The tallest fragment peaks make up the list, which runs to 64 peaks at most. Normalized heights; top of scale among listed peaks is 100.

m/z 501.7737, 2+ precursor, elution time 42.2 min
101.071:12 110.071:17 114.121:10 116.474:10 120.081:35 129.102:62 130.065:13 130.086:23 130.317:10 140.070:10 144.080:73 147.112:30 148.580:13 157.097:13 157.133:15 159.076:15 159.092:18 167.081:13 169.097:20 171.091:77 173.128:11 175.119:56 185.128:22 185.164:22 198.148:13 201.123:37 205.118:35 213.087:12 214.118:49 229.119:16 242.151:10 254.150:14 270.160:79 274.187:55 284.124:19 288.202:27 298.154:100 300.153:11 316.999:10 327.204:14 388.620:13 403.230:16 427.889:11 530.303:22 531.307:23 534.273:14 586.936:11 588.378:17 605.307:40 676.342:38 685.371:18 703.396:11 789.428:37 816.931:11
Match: VNLAAMVER
ID confidence: confident
Next best: -
Calculated mass: 1001.5328 Da
Intensity explained: 19%
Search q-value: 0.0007
Species: Mycobacterium tuberculosis
Neutral mass: 1001.533 Da
Order taken from the database: V1-N2, V7-E8
Assignments: y1 = 175.119 | y3 = 403.230 | y4 = 534.273 | y5 = 605.307 | y6 = 676.342 | y7 = 789.428 | b2 = 214.118 | b3 = 327.204

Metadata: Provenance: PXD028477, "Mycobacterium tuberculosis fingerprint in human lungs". The study's record names Homo sapiens and Mycobacterium tuberculosis H37Rv. Protease used: trypsin. The instrument was Q Exactive HF-X.